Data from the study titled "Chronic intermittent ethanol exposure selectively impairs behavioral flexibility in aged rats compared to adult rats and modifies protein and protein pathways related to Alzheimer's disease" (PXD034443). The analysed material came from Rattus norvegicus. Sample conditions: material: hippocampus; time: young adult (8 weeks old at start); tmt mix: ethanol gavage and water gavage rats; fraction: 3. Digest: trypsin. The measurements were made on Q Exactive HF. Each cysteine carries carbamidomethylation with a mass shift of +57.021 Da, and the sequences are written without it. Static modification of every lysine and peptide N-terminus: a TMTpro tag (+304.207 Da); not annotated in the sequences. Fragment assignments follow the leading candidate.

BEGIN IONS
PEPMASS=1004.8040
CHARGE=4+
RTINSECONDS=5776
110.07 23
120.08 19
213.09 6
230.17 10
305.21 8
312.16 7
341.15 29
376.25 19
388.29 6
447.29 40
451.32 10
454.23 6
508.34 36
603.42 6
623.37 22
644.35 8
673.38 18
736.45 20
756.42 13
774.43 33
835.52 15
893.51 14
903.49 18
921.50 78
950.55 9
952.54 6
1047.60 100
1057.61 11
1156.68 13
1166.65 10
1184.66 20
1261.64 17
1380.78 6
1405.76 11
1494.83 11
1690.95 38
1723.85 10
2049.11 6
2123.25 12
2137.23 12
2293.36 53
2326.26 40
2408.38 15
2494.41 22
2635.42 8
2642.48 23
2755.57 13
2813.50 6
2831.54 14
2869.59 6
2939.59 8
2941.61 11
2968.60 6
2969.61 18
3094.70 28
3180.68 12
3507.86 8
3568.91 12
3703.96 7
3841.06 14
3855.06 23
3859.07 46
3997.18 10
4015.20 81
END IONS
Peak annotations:
451.32	y1 +K
508.34	y2 +G
623.37	y3 +D
736.45	y4 +L
835.52	y5 +V
950.55	y6 +D
1047.60	y7 +P
1184.66	y8 +H
1380.78	y10 +PV
1494.83	y12 +GG
1690.95	y14 +PV
2123.25	y15 +K
2293.36	y17 +GL
2408.38	y18 +N[Deamidated]
2642.48	y20 +FS
2755.57	y21 +I
376.25	b1 +A
447.29	b2 +A
673.38	b4 +PE
774.43	b5 +T
921.50	b6 +F
1261.64	b9 +PQD
1723.85	b13
2326.26	b16 +GLK
2969.61	b23
1166.65	y8-H2O
756.42	b5-H2O
903.49	b6-H2O
893.51	a6
2941.61	a23
213.09	PD internal
312.16	PDV internal
341.15	PQD internal
454.23	PQDI internal
603.42	GLK internal
110.07	imm. H
120.08	imm. F
305.21	tag ion
Interpretation: AAPETFPQDIFSN[Deamidated]GLKPVGGPVHPDVLDGK (highly likely, 95%)
Modified residues: deamidation on N13; Molecular formula: C165[13C]21H290N38[15N]6O53; Monoisotopic mass: 4015.1877 Da; Mass error: -0.2 ppm; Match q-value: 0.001; From protein: MAP7 domain-containing protein 2 (Map7d2, D4A4L4); Protein's organism: Rattus norvegicus; Order not fixed by the main ion series: P3-E4, P7-D9, F11-S12, G14-L15, P17-V18, P21-V22